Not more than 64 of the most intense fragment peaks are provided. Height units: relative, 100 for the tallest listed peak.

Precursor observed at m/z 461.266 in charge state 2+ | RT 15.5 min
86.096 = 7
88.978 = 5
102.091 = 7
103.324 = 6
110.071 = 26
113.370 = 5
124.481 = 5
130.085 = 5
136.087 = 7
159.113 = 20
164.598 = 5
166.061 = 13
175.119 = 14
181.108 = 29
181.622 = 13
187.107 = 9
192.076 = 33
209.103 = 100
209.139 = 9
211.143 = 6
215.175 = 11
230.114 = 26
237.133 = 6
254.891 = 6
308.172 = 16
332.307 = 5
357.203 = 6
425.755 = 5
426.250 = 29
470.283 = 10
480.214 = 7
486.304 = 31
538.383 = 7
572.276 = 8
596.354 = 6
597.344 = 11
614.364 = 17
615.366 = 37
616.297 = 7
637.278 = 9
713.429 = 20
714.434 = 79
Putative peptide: AHVQPITR
Estimated confidence: almost certain
Mods: none
Elemental formula: C40H68N14O11
Theoretical neutral mass: 920.5192 Da
Matched intensity: 44%
Cleavages seen: 5 of 7
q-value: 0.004
Precursor neutral mass: 920.517 Da
Peak assignments:
209.103 → b2
486.304 → y4
181.108 → a2
110.071 → immonium H
713.429 → y6
614.364 → y5
308.172 → b3
175.119 → y1
597.344 → y5-NH3
209.139 → internal-HV-CO
86.096 → immonium L/I
237.133 → internal-HV
211.143 → internal-PI
596.354 → y5-H2O
425.755 → y7^2

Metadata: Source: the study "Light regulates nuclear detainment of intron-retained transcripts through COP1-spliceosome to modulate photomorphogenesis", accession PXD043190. Species sampled: Arabidopsis thaliana. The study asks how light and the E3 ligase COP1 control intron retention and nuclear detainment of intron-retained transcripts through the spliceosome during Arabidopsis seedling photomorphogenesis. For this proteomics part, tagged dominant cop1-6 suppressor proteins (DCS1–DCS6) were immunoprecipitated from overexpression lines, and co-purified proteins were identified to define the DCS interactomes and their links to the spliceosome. Conditions of this sample: genotype: DCS3 overexpression (HA tag); treatment: immunoprecipitation bait DCS3 (HA tag). The proteins had been digested by trypsin. Measured on Orbitrap Fusion (HCD).